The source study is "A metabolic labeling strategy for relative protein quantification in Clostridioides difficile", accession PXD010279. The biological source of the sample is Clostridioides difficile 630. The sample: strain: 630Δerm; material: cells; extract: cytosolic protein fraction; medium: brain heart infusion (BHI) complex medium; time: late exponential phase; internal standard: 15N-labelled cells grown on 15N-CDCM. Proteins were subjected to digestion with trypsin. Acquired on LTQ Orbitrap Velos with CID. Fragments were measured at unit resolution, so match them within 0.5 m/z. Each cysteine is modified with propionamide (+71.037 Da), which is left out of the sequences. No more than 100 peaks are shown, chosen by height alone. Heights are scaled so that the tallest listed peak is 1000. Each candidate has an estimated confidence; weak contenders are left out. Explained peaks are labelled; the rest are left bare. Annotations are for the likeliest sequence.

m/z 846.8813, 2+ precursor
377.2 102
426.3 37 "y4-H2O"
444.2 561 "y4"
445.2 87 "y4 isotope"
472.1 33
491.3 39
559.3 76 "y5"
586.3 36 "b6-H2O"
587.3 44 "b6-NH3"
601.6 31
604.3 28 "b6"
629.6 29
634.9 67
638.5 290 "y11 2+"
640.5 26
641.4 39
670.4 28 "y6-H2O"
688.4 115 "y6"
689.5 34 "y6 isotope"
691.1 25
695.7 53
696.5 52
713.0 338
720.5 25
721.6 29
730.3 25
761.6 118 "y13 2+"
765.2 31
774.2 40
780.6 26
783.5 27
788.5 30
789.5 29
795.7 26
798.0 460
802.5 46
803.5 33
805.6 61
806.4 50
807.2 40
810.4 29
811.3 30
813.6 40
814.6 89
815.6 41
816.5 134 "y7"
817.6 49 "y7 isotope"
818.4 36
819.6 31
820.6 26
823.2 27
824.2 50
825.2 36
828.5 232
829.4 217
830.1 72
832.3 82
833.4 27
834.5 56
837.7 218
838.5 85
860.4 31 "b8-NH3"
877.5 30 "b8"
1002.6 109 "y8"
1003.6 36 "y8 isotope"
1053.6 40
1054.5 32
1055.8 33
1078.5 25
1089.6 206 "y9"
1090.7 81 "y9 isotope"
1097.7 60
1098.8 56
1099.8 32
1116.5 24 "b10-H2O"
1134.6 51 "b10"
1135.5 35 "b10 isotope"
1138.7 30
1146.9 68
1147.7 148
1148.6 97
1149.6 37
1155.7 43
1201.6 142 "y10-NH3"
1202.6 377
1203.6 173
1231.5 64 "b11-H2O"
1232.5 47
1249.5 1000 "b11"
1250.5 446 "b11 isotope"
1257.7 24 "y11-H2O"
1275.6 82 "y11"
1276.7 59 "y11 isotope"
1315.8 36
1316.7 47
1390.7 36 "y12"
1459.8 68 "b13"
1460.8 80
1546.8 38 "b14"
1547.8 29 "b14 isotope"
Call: GNMDGESWKEDPLSK
Certainty: confident
Runners-up: none
Protein match: Alanine--tRNA ligase (alaS, Q18BE7)
Protein positions: 436-450
Species: Clostridioides difficile
Precursor neutral mass: 1691.748 Da